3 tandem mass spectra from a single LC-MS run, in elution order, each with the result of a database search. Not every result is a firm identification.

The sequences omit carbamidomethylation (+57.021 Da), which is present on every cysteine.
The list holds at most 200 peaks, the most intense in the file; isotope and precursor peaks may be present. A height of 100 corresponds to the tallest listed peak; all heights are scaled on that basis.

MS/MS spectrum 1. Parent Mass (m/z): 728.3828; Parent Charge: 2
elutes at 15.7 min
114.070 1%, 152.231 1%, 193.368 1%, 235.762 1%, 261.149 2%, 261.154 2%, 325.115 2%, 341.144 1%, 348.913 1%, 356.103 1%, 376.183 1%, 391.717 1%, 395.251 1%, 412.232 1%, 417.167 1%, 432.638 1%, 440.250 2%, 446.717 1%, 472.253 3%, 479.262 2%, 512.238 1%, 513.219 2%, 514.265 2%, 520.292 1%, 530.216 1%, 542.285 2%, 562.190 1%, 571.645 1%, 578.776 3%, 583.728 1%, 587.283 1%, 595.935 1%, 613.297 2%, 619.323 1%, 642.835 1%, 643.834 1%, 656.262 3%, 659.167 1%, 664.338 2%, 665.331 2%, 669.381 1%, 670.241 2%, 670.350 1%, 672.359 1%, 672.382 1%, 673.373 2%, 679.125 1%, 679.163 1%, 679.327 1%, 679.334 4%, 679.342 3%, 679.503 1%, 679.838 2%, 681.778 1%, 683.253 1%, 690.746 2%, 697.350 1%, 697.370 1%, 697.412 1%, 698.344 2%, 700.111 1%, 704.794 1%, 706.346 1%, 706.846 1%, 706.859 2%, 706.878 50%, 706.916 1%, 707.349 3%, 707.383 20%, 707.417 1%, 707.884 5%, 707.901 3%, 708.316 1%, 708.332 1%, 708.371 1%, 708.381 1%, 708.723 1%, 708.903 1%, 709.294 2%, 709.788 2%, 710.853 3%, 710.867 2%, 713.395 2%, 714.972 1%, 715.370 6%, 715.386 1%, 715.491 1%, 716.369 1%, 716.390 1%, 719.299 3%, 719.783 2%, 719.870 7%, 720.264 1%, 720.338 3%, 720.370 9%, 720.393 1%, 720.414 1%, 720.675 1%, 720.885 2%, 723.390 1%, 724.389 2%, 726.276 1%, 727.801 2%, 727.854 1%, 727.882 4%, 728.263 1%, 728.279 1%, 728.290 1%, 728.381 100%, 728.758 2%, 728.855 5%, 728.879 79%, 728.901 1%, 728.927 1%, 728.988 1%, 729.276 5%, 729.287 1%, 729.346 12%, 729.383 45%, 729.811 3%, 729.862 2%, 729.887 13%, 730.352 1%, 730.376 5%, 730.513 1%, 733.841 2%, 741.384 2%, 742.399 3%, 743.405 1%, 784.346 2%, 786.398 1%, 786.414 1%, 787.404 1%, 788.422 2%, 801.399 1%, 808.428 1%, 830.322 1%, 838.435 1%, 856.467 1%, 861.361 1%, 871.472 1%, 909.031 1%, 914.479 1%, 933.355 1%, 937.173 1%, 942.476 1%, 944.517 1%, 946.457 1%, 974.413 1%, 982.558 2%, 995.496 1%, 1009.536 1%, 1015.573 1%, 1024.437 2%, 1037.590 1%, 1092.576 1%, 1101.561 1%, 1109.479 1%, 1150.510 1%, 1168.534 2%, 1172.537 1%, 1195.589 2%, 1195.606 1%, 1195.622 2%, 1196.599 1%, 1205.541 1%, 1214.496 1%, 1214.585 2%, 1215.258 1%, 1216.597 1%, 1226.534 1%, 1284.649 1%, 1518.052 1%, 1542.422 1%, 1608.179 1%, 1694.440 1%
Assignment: KLNDAQAPK(carb)ADNK
Probability: 40%
Annotated peaks: 261.154: y2, 376.183: y3, 542.285: b5, 664.338: y12^2, 670.350: b6, 697.370: y6-H2O, 698.344: y6-NH3, 713.395: a7, 715.370: y6, 716.369: y6+i, 719.870: precursor-NH3^2, 720.370: precursor-NH3^2+i, 723.390: b7-H2O, 728.381: precursor^2, 728.879: precursor^2+i, 741.384: b7, 786.414: y7, 838.435: b8, 914.479: y8, 1009.536: b9, 1195.606: b11, 1196.599: b11+i, 1214.585: y11

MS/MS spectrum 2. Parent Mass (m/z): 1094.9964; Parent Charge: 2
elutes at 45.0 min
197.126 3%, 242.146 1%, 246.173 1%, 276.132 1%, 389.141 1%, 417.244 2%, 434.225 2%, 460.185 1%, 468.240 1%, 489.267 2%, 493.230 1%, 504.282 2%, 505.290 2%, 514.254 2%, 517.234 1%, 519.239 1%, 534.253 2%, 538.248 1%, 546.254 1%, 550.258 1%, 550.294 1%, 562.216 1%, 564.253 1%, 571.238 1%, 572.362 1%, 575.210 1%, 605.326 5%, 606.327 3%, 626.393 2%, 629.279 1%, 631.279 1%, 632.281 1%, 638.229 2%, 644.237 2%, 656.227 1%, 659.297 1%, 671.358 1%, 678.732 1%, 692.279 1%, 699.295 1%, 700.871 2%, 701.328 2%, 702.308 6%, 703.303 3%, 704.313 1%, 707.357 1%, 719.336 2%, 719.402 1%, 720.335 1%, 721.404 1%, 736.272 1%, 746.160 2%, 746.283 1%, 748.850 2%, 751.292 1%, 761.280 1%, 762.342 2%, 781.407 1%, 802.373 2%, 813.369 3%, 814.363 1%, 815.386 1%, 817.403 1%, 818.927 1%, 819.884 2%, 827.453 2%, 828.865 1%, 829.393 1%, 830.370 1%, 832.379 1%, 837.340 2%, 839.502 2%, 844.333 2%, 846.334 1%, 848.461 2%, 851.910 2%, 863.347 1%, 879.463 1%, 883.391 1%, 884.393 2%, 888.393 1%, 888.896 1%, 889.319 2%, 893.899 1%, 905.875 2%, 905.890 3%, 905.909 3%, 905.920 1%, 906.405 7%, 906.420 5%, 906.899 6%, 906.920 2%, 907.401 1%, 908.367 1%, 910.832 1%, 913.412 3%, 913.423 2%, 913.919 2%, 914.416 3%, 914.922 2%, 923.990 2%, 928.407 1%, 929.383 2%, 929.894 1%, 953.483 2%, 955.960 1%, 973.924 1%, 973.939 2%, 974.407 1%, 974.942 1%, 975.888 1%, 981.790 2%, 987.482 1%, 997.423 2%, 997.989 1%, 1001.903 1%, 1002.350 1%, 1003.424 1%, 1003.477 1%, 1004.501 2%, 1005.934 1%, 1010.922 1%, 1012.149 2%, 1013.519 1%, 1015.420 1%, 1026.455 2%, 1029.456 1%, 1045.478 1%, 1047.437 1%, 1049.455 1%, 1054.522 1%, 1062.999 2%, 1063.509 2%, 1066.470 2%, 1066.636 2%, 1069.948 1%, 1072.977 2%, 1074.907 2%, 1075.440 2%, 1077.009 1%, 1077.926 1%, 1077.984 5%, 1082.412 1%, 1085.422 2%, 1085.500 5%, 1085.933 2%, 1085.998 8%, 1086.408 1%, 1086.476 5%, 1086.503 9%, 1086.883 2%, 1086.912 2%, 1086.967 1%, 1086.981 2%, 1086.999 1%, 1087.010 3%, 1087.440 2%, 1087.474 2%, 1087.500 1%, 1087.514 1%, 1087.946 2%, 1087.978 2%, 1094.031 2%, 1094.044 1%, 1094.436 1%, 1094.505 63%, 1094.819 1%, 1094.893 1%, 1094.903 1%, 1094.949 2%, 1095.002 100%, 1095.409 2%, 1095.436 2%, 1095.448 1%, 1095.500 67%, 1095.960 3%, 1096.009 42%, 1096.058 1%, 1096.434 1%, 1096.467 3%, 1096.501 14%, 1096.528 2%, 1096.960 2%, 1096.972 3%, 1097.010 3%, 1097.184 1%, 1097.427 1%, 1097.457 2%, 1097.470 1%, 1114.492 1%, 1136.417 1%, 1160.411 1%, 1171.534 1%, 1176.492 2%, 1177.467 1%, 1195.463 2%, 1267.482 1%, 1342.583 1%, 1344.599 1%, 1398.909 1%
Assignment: QLYENAQSM(ox)MEELTSGNVK isolated at M+1
Probability: 25%
Lower-ranked matches: QLYENAQSMM(ox)EELTSGNVK isolated at M+1, probability 20%
Annotated peaks, assuming the first: 242.146: b2, 417.244: y4, 504.282: y5, 505.290: y5+i, 517.234: b4-NH3, 534.253: b4, 605.326: y6, 606.327: y6+i, 631.279: b5-NH3, 632.281: b5-NH3+i, 701.328: b6-H2O, 702.308: b6-NH3, 719.336: b6, 720.335: b6+i, 762.342: y14-NH3^2, 829.393: b7-H2O, 830.370: b7-NH3, 883.391: y16-H2O^2, 973.924: y17^2, 1085.500: precursor-H2O^2, 1085.998: precursor-H2O^2+i, 1086.503: precursor-H2O^2+2i, 1195.463: b10-NH3

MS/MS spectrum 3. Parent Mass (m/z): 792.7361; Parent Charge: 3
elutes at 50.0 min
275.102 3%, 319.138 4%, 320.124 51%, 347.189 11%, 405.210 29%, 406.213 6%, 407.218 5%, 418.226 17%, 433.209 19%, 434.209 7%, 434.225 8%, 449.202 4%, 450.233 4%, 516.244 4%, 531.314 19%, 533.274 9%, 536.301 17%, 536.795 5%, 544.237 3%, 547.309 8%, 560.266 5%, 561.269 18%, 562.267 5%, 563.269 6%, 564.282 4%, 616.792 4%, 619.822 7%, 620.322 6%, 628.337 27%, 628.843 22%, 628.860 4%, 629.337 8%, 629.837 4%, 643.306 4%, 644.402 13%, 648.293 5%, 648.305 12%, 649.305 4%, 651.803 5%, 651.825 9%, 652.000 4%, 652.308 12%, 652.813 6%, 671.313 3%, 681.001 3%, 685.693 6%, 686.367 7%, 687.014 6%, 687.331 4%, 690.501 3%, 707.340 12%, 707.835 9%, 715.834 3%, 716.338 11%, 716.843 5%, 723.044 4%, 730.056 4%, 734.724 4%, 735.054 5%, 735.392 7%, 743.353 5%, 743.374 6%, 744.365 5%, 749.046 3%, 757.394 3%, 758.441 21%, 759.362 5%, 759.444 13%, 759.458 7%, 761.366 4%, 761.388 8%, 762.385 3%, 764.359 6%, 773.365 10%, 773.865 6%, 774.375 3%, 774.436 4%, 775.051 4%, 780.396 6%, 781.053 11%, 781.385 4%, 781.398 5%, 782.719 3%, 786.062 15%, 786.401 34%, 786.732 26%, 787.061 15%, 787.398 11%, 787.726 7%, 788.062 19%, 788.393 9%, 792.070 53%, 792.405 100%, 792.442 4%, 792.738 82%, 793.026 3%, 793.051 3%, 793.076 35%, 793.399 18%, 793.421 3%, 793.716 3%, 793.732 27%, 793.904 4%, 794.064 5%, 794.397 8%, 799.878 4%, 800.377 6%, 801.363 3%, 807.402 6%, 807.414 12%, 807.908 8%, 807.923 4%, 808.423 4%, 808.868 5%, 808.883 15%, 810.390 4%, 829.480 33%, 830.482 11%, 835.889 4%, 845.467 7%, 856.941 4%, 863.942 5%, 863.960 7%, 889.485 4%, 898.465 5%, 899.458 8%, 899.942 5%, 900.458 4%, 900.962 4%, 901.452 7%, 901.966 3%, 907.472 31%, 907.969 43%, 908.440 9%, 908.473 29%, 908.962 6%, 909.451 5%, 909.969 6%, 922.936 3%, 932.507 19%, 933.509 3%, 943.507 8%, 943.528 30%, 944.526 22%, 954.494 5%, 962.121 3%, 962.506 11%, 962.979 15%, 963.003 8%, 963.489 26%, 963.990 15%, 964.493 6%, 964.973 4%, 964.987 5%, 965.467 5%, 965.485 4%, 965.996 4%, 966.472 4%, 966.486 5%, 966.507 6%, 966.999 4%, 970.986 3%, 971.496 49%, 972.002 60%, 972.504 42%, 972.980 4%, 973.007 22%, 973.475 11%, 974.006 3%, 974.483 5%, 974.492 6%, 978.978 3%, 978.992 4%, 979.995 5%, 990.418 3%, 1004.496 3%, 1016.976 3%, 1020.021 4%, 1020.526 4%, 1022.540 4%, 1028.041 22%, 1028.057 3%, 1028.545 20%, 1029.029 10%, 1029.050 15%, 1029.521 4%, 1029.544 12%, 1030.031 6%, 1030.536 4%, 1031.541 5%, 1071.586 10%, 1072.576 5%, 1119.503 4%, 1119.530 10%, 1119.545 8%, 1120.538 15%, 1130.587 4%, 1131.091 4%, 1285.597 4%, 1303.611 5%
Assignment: NGFIQSLKDDPSQSTNLLAEAK
Probability: 40%
Annotated peaks: 319.138: b3, 347.189: y3, 418.226: y4, 531.314: y5, 643.306: b12-NH3^2, 644.402: y6, 651.825: b12^2, 707.340: b13-NH3^2, 743.374: b7-NH3, 758.441: y7, 759.362: b14^2, 759.444: y7+i, 792.738: precursor^3, 793.076: precursor^3+i, 801.363: b15-NH3^2, 856.941: y16-NH3^2, 970.986: b18-H2O^2, 971.496: b18-NH3^2, 972.002: b18-NH3^2+i, 972.504: b18-NH3^2+2i, 972.980: y18^2, 973.007: b18-NH3^2+3i, 979.995: b18^2, 1285.597: b12-NH3

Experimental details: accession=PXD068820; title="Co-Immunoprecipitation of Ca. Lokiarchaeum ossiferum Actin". Sample origin: Candidatus Lokiarchaeum ossiferum. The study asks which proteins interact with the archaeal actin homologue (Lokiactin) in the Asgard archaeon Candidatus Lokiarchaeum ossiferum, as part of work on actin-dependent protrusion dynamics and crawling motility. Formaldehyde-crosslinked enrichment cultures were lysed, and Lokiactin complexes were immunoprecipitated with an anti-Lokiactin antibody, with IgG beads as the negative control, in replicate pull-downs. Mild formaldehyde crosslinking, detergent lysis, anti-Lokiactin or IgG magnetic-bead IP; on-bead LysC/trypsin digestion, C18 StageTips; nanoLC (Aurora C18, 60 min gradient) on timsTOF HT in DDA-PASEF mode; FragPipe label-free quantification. Cleaved with trypsin. Recorded on timsTOF HT.